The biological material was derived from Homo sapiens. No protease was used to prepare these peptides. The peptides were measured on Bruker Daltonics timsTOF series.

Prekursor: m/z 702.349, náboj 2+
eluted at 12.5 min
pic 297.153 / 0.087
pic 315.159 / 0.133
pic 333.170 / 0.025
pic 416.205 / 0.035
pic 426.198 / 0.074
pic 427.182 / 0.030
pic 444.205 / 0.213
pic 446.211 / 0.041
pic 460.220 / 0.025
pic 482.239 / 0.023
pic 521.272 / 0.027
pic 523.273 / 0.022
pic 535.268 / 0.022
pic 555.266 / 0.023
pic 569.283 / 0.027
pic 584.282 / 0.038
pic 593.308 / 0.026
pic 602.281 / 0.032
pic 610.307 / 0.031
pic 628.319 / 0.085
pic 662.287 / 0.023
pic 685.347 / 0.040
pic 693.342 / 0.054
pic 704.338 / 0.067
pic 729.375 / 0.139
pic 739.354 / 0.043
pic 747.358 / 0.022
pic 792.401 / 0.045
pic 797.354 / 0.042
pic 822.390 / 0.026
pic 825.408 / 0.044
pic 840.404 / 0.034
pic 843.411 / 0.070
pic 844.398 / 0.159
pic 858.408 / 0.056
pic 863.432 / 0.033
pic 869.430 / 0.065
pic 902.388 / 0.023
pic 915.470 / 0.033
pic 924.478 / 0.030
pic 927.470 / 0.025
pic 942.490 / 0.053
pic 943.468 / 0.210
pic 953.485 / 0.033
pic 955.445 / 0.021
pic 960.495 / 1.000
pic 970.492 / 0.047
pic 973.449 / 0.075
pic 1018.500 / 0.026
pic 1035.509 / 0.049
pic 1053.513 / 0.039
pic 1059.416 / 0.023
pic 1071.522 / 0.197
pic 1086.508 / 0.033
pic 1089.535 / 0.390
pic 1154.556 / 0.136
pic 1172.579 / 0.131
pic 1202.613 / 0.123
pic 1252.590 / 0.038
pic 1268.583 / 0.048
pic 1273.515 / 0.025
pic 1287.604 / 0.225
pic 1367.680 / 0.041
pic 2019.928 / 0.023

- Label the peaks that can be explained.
  333.170  y3 +TNV
535.268  y5 +TT
792.401  y7 +KE
863.432  y8 +A
960.495  y9 +P
1089.535  y10 +E
1202.613  y11 +I
315.159  b3 +NSI
444.205  b4 +E
869.430  b8
1071.522  b10 +TT
1172.579  b11 +T
416.205  y4-H2O
942.490  y9-H2O
943.468  y9-NH3
297.153  b3-H2O
426.198  b4-H2O
427.182  b4-NH3
1053.513  b10-H2O
1154.556  b11-H2O
1268.583  b12-H2O
693.342  precursor-H2O^2
628.319  PAKETT internal

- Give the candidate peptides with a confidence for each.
  NSIEPAKETTTNV, confident, 99%

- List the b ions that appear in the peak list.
  b3, b4, b8, b10 and b11.